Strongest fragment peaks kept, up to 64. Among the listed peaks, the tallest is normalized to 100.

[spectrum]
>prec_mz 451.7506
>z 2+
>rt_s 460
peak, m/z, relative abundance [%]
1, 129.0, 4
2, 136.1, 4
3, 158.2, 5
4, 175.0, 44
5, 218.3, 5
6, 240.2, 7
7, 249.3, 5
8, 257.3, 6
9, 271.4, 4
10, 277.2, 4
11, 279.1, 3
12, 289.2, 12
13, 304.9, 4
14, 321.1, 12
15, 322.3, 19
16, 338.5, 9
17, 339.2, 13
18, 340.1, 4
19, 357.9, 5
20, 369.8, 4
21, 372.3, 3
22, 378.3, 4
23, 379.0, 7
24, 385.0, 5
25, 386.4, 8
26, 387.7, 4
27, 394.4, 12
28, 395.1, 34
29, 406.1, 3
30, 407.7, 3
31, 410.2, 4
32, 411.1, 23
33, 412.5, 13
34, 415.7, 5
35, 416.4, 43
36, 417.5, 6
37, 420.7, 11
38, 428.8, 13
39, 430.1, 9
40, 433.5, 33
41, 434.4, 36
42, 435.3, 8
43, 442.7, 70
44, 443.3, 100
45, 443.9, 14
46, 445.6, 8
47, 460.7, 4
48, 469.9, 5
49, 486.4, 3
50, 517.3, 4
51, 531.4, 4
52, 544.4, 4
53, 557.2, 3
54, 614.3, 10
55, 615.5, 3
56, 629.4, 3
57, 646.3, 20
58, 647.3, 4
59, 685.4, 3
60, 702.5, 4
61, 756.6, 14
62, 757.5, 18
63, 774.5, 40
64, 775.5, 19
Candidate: KQDLEAAK
Probability: 0.40
Other possibilities: KQELDAAK [0.30]; something else [0.30]
Observed mass: 901.487 Da
Ion assignments (top candidate): 218.3 = y2+; 240.2 = b2-NH3+; 289.2 = y3+; 372.3 = b3+; 387.7 = y7++; 442.7 = p-H2O++; 531.4 = y5+; 614.3 = b5+; 615.5 = b5+ isotope; 629.4 = y6-NH3+; 646.3 = y6+; 647.3 = y6+ isotope; 685.4 = b6+; 774.5 = y7+; 775.5 = y7+ isotope

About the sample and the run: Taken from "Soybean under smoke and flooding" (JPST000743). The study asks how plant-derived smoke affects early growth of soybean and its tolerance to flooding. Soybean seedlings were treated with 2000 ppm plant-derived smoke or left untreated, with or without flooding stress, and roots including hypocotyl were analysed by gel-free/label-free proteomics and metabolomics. The sample: organism: Glycine max. Cleaved with trypsin. Instrument for these spectra: LTQ Orbitrap. MS2 resolution: low (0.5 m/z tolerance).